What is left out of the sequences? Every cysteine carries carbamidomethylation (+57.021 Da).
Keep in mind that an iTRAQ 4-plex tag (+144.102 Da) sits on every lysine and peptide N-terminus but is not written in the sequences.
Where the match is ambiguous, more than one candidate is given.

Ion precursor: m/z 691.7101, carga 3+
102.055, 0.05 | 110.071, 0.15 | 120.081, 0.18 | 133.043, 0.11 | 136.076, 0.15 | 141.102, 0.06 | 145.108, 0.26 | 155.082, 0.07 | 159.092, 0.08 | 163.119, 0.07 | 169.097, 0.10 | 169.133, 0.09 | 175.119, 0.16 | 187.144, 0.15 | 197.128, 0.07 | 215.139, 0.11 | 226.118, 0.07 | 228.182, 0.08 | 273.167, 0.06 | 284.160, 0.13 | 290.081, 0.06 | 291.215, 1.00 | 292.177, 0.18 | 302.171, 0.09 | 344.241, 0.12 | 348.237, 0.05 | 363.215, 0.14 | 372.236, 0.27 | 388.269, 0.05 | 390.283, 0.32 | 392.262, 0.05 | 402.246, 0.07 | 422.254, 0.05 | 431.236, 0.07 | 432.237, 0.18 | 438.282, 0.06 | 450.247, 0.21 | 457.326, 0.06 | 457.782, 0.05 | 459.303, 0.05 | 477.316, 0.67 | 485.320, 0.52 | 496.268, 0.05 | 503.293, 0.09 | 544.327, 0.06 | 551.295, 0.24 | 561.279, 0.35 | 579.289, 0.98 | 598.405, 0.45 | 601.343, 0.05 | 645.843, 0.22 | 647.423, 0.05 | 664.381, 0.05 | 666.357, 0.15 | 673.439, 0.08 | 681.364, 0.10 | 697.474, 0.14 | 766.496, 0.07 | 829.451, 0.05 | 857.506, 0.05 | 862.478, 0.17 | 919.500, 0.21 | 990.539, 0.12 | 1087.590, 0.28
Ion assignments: 175.119: y1, 402.246: y4, 503.293: y5, 666.357: y6, 862.478: y8, 919.500: y9, 990.539: y10, 1087.590: y11, 273.167: b2, 372.236: b3, 485.320: b4, 598.405: b5, 697.474: b6, 857.506: b7, 344.241: a3, 457.326: a4, 226.118: PAG internal, 102.055: imm(E), 133.043: imm(C(cam)), 136.076: imm(Y), 145.108: tag ion
Likeliest peptide: AGVLLVCEPAGPVYTGGLR [0.99]
Modifications: only the fixed ones
Formula: C90[13C]3H153N24[15N]O26S
Monoisotopic mass: 2072.1210 Da
Precursor mass error: -6.1 ppm
Explained intensity: 34%
Cleavages seen: 14 of 18
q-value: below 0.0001
From protein: Octanoyl-[acyl-carrier-protein]:protein N-octanoyltransferase LIPT2, mitochondrial (Lipt2, Q9D009)
Position in protein: 44-62

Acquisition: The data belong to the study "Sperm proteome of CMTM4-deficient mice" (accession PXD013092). The sample analysed here came from Mus musculus. Sample details: material: sperm; itraq mix: Cmtm4 knockout and wild type. enzyme=trypsin. The mass spectrometer used for acquisition was Q Exactive.